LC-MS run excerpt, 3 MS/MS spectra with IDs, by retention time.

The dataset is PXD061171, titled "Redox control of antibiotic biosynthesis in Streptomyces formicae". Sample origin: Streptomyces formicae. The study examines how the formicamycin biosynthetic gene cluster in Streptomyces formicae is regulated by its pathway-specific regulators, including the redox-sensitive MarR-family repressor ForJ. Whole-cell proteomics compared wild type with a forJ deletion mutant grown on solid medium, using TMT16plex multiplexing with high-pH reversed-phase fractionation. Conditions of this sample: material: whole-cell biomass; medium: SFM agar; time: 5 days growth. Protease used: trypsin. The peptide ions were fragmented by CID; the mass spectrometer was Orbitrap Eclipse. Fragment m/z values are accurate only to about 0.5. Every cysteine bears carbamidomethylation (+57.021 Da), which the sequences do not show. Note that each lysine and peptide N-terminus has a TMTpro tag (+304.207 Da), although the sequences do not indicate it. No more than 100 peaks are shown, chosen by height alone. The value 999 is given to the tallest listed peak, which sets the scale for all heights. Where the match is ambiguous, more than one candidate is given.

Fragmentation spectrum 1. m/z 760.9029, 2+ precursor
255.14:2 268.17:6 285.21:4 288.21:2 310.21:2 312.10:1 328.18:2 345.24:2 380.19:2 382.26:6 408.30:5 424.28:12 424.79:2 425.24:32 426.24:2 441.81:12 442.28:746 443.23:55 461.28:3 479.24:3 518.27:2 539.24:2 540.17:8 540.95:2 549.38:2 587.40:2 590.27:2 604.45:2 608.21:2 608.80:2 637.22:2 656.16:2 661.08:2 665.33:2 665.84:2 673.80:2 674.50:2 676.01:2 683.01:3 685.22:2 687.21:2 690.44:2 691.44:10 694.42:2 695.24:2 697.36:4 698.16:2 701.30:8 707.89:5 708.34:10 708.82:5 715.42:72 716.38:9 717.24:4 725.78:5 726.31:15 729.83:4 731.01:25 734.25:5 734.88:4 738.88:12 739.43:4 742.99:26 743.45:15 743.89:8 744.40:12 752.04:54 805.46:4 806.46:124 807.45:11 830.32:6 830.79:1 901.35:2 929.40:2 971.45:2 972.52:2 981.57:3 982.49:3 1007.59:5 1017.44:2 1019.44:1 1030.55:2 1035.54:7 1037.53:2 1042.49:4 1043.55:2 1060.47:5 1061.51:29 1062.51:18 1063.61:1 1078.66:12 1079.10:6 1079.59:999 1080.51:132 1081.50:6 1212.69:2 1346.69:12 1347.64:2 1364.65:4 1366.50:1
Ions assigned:
mz,ion
442.28,y4
715.42,y7 +GTD
806.46,b4
1079.59,b7 +GTD
425.24,y4-NH3
1061.51,b7-H2O
752.04,parent-H2O 2+
426.24,y4-NH3 M+1
443.23,y4 M+1
716.38,y7 M+1
807.45,b4 M+1
1080.51,b7 M+1
Possible peptides:
  RTEDGTDPGLR (confidence 90%)
Modifications: only the fixed ones
Precursor mass error: -0.2 ppm
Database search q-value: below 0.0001
Organism: Streptomyces formicae

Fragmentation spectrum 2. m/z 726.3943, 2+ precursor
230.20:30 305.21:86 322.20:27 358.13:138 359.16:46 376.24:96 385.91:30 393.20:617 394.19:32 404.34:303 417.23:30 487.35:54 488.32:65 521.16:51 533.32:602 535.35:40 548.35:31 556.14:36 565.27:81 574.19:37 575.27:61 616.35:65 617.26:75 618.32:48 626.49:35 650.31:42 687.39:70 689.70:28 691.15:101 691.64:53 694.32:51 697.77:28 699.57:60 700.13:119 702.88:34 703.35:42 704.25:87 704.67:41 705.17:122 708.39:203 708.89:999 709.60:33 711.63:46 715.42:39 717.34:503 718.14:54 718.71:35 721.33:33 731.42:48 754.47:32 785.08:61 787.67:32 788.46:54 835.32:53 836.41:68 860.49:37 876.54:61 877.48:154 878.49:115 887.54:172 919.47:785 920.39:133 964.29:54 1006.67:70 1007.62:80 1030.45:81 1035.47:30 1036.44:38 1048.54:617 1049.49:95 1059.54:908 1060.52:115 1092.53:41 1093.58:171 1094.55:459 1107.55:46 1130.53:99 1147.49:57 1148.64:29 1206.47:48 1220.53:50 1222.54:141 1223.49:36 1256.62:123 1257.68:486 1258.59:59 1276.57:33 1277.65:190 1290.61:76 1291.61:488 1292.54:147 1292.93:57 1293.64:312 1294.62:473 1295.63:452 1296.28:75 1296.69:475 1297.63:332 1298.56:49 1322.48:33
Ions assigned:
mz,ion
322.20,y2 +FR
393.20,y3 +A
565.27,y5 +GD
721.33,y7 +GV
919.47,y9 +PT
1048.54,y10 +E
404.34,b1 +V
533.32,b2 +E
731.42,b4 +PT
788.46,b5 +G
887.54,b6 +V
1059.54,b8 +GD
1130.53,b9 +A
1277.65,b10 +F
305.21,y2-NH3
548.35,y5-NH3
704.25,y7-NH3
1030.45,y10-H2O
376.24,a1 or y3-NH3
717.34,parent-H2O 2+
394.19,y3 M+1
920.39,y9 M+1
1049.49,y10 M+1
1060.52,b8 M+1
Possible peptides:
  VEPTGVGDAFR (confidence 99%)
Modifications: only the fixed ones
Precursor mass error: -0.0 ppm
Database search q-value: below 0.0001
Organism: Streptomyces formicae

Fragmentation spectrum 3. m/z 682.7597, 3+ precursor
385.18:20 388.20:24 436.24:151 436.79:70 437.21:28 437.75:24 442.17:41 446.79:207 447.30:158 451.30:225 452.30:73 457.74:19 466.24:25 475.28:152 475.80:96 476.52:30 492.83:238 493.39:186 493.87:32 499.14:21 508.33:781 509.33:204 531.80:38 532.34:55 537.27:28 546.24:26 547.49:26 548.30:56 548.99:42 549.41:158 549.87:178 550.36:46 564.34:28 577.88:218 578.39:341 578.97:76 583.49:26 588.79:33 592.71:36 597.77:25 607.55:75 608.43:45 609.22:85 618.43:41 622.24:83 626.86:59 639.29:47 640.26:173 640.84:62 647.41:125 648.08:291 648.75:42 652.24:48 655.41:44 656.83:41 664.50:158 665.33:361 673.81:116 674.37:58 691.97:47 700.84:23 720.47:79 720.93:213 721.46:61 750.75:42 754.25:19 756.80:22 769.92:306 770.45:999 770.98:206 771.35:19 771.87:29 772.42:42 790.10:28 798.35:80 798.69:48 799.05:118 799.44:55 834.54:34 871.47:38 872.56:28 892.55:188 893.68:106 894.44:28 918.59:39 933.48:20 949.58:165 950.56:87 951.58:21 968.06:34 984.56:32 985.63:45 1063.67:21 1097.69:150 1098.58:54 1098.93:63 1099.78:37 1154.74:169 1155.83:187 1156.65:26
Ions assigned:
mz,ion
451.30,y1 +K
508.33,y2 +G
664.50,y4 +GV
892.55,y6 +PM
446.79,y6 2+
949.58,y7 +G
475.28,y7 2+
531.80,y8 2+ +I
546.24,b3 +SGP
772.42,b5 +LI
871.47,b6 +V
984.56,b7 +L
492.83,b7 2+
1097.69,b8 +I
549.41,b8 2+
1154.74,b9 +G
577.88,b9 2+
720.93,b12 2+ +PMG
770.45,b13 2+ +V
798.35,b14 2+ +G
647.41,y4-NH3
452.30,y1 M+1
509.33,y2 M+1
893.68,y6 M+1
950.56,y7 M+1
1098.58,b8 M+1
Possible peptides:
  SGPLIVLIGPMGVGK (confidence 99%)
Modifications: only the fixed ones
Precursor mass error: +0.2 ppm
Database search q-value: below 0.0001
Organism: Streptomyces formicae